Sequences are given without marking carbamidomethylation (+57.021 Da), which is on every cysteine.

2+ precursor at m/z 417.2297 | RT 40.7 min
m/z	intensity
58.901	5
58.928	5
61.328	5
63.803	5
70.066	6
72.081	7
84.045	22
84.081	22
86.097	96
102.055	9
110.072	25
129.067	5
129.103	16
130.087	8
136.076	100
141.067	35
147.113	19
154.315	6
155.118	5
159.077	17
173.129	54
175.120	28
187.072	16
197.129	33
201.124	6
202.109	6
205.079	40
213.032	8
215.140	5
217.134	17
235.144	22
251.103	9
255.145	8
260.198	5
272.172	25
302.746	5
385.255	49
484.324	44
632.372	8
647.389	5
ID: ADYVLPR (near certain, 99%)
Modifications: none
Monoisotopic mass: 832.4443 Da
Error: +0.7 ppm
Source protein: Mitoferrin (mfrn, Q9VAY3)
Position in protein: 303-309
Species: Drosophila melanogaster
Precursor neutral mass: 832.445 Da
Residues the ladder does not order: A1-D2
Explained peaks: [(175.12, "y(1)"), (272.17, "y(2)"), (385.26, "y(3)"), (484.32, "y(4)"), (647.39, "y(5)"), (187.07, "b(2)"), (255.15, "y(2)-NH3"), (159.08, "a(2)"), (70.07, "imm. P"), (72.08, "imm. V"), (86.10, "imm. L/I"), (136.08, "imm. Y")]

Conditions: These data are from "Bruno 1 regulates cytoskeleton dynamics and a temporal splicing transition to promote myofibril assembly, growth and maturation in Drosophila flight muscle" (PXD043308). The biological material was derived from Drosophila melanogaster. Conditions of this sample: material: flight muscle. Proteolysis: trypsin. The instrument was Q Exactive HF, and the fragmentation method was HCD.